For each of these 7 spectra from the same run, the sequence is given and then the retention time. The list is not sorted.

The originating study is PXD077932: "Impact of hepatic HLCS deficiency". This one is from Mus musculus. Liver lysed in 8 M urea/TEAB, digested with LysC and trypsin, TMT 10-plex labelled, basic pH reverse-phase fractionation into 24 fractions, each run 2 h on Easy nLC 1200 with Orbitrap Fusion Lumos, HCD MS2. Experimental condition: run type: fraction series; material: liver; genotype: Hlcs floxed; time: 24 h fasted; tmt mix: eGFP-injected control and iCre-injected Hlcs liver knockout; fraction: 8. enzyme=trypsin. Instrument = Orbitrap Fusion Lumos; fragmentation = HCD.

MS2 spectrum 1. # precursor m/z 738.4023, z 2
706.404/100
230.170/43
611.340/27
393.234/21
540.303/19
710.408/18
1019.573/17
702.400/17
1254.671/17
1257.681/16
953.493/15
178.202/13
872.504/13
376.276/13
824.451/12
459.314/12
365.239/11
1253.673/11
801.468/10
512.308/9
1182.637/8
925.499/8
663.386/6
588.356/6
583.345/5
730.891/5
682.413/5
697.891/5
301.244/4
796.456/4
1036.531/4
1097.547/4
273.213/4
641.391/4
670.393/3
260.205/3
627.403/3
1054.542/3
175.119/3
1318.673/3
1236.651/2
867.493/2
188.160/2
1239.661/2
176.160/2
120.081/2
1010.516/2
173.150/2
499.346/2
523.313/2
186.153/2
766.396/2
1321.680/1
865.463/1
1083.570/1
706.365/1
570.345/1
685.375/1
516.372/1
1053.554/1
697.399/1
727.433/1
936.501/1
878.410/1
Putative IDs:
#1 (+229.16)-YFAVNEM(+15.99)K(+229.16) 99%
Annotated peaks:
706.40 parent-CH4SO^2
230.17 tag ion
611.34 b3
393.23 b1
540.30 b2
710.41 b4
1019.57 y7-CH4SO
702.40 y4-CH4SO
953.49 b6
872.50 y6-CH4SO
376.28 y1
824.45 b5
459.31 y2-CH4SO
365.24 a1
801.47 y5-CH4SO
512.31 a2
925.50 a6
588.36 y3-CH4SO
583.35 a3
682.41 a4
796.46 a5
1036.53 b7-CH4SO
120.08 immonium F
523.31 y2
766.40 y4
865.46 y5
1083.57 y7
936.50 y6
RT: 52.2 min

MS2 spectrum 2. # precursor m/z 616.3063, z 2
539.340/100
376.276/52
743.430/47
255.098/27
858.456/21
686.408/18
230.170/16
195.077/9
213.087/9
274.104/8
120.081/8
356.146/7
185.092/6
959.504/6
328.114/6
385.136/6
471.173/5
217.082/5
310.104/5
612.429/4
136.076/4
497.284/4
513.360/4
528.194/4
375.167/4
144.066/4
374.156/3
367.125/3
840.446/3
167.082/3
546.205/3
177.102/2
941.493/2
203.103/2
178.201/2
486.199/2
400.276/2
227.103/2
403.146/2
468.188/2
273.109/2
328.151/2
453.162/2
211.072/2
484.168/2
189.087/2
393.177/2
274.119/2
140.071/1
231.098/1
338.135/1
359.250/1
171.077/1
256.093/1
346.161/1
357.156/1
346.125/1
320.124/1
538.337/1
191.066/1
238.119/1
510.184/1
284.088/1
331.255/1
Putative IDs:
#1 (+42.01)-TETDGFYK(+229.16) 99%
Annotated peaks:
539.34 y2
376.28 y1
743.43 y4
255.10 b2-H2O
858.46 y5
686.41 y3
230.17 tag ion
213.09 internal-ET-H2O
274.10 internal-TDG
120.08 immonium F
356.15 b3-H2O
959.50 y6
328.11 internal-ETD-H2O
471.17 b4-H2O
217.08 internal-TD
136.08 immonium Y
528.19 b5-H2O
144.07 b1
374.16 b3
840.45 y5-H2O
546.21 b5
941.49 y6-H2O
203.10 internal-ET-CO
403.15 internal-ETDG
273.11 b2
189.09 internal-TD-CO
231.10 internal-ET
359.25 y1-NH3
256.09 internal-TDG-H2O
346.16 a3
346.13 internal-ETD
320.12 internal-DGF
RT: 52.5 min

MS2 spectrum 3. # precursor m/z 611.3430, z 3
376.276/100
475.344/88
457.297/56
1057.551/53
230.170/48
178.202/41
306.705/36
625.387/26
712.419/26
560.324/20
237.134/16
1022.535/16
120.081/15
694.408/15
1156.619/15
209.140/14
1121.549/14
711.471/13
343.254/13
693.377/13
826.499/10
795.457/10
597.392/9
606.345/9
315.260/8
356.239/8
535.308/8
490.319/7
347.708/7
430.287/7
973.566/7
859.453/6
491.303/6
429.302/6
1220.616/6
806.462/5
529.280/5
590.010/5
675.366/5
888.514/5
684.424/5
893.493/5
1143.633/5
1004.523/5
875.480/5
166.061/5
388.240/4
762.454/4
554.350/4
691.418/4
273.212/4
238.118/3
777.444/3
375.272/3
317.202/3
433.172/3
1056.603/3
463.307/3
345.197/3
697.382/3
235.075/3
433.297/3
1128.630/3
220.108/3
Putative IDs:
#1 (+229.16)-INPASM(+15.99)FDVHVK(+229.16) 99%
Annotated peaks:
376.28 y1
475.34 y2
457.30 b2
1057.55 b8-CH4SO
230.17 tag ion
306.71 y3^2
625.39 b4
712.42 b5
237.13 internal-VH
120.08 immonium F
694.41 b5-H2O
1156.62 b9-CH4SO
209.14 internal-VH-CO
1121.55 b8
711.47 y4
343.25 b1
826.50 y5
795.46 b6-CH4SO
597.39 a4
315.26 a1
356.24 y4^2
973.57 y6
859.45 b6
429.30 a2
1220.62 b9
590.01 parent-CH4SO^3
684.42 a5
1143.63 y8-CH4SO
554.35 b3
1056.60 y7-CH4SO
235.08 internal-SM(+15.99)
RT: 56.4 min

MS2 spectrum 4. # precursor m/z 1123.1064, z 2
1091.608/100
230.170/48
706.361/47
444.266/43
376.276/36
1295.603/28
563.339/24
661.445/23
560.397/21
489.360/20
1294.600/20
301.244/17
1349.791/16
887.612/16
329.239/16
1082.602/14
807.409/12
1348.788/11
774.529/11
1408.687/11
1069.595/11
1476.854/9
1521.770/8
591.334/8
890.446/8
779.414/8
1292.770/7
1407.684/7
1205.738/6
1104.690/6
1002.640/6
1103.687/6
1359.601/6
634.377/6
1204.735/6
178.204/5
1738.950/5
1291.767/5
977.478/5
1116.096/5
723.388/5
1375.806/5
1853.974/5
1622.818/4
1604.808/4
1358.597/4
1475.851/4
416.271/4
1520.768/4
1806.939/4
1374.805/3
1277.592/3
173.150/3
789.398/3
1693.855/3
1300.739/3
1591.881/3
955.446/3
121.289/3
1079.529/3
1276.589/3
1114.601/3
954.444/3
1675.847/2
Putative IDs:
#1 (+229.16)-VDFDTM(+15.99)STTDLLTALK(+229.16) 99%
Annotated peaks:
230.17 tag ion
706.36 b4
444.27 b2
376.28 y1
1295.60 b10-CH4SO 13C
563.34 a3
661.45 y4
560.40 y3
489.36 y2
1294.60 b10-CH4SO
301.24 a1
887.61 y6
329.24 b1
807.41 b5
774.53 y5
1408.69 b11-CH4SO 13C
591.33 b3
890.45 b6-CH4SO
779.41 a5
1292.77 y10 13C
1407.68 b11-CH4SO
1205.74 y9 13C
1104.69 y8 13C
1002.64 y7
1103.69 y8
1359.60 b10 13C
1204.74 y9
1291.77 y10
977.48 b7-CH4SO
1375.81 y11-CH4SO 13C
1358.60 b10
1475.85 y12-CH4SO
416.27 a2
1520.77 b12-CH4SO
1374.81 y11-CH4SO
789.40 b5-H2O
955.45 b6 13C
1114.60 parent-NH3^2
954.44 b6
RT: 72.5 min

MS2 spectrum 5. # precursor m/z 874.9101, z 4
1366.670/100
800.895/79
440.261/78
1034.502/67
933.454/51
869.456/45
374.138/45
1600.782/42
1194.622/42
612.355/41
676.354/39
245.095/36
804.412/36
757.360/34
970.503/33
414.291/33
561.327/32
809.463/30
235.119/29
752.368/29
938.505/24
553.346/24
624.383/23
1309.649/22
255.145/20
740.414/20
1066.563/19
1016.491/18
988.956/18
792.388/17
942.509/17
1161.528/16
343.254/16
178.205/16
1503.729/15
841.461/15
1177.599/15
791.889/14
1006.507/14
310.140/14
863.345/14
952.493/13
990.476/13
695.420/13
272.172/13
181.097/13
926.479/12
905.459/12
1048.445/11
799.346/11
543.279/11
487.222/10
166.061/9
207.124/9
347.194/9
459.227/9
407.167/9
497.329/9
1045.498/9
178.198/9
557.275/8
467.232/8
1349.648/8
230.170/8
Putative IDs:
#1 (+229.16)-LAM(+15.99)DQETPM(+15.99)EISSSDPHGDQQENAALPAPR 99%
Annotated peaks:
1366.67 y13
800.90 y15^2
440.26 y4
1034.50 b7
933.45 b6
869.46 b6-CH4SO
374.14 internal-PM(+15.99)E
1600.78 y15
1194.62 y11
612.36 b4-CH4SO
676.35 b4
245.10 internal-PM(+15.99)
804.41 b5
970.50 b7-CH4SO
414.29 b2
561.33 b3
809.46 y8
235.12 internal-PH
752.37 y14^2
938.51 y9
553.35 y5
624.38 y6
1309.65 y12
255.15 y2-NH3
740.41 b5-CH4SO
1066.56 y10
1016.49 b7-H2O
988.96 y19^2
792.39 y15-NH3^2
343.25 b1
1503.73 y14
1177.60 y11-NH3
791.89 y15-H2O^2
1006.51 a7
695.42 y7
272.17 y2
905.46 a6
487.22 internal-PM(+15.99)EI
207.12 internal-PH-CO
407.17 internal-DPHG
497.33 b3-CH4SO
1045.50 y20^2
1349.65 y13-NH3
230.17 tag ion
RT: 48.4 min

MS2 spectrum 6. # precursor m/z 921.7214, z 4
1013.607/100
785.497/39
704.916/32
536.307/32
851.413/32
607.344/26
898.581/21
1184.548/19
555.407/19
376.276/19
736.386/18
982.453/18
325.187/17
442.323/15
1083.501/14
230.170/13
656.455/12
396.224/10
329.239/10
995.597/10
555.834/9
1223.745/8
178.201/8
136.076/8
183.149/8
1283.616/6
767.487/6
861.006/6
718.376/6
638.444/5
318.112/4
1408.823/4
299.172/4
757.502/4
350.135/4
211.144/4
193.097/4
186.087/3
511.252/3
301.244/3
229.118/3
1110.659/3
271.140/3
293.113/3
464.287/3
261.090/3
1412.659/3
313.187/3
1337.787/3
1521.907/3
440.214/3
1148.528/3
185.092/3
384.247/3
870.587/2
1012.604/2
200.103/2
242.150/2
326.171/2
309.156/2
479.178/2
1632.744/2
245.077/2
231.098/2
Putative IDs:
#1 (+229.16)-VIITEIDPINALQAAMEGYEVTTMDEAC(+57.02)K(+229.16) 99%
Annotated peaks:
1013.61 b7
785.50 b5
536.31 y2
851.41 y5
607.34 y3
898.58 b6
1184.55 y8
555.41 b3
376.28 y1
736.39 y4
982.45 y6
325.19 internal-PIN
442.32 b2
1083.50 y7
230.17 tag ion
656.46 b4
396.22 internal-PINA
329.24 b1
995.60 b7-H2O
1223.75 b9
136.08 immonium Y
183.15 internal-PI-CO
1283.62 y9
767.49 b5-H2O
718.38 y4-H2O
638.44 b4-H2O
318.11 internal-MEG
1408.82 b11
299.17 internal-INA
757.50 a5
350.14 internal-EGY
211.14 internal-PI
186.09 internal-NA
301.24 a1
229.12 internal-ID
1110.66 b8
271.14 internal-QAA
293.11 internal-YE
261.09 internal-ME
1412.66 y10
313.19 internal-ALQ
1337.79 b10
1521.91 b12
440.21 internal-DPIN
870.59 a6
200.10 internal-QA
242.15 internal-LQ
326.17 internal-IDP
479.18 internal-EGYE
1632.74 y12
245.08 internal-DE
231.10 internal-TE
RT: 81.7 min

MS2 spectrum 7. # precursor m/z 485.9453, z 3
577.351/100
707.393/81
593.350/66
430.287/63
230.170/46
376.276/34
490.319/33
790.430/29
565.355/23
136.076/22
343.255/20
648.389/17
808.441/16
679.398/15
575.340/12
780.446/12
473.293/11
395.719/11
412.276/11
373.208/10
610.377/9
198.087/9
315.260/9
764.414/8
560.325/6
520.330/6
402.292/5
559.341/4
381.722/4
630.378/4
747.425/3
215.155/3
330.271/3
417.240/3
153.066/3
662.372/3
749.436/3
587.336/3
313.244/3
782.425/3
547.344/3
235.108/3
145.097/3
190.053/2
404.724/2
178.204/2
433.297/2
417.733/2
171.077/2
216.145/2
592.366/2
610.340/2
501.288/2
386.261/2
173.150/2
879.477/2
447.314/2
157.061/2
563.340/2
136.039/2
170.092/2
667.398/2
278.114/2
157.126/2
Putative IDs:
#1 (+229.16)-LSYNTASNK(+229.16) 99%
Annotated peaks:
577.35 y3
707.39 b4
593.35 b3
430.29 b2
230.17 tag ion
376.28 y1
490.32 y2
790.43 b5-H2O
565.36 a3
136.08 immonium Y
343.26 b1
648.39 y4
808.44 b5
679.40 a4
575.34 b3-H2O
780.45 a5
473.29 y2-NH3
412.28 b2-H2O
315.26 a1
560.33 y3-NH3
402.29 a2
559.34 y3-H2O
630.38 y4-H2O
749.44 y5
879.48 b6
278.11 internal-YN
RT: 38.8 min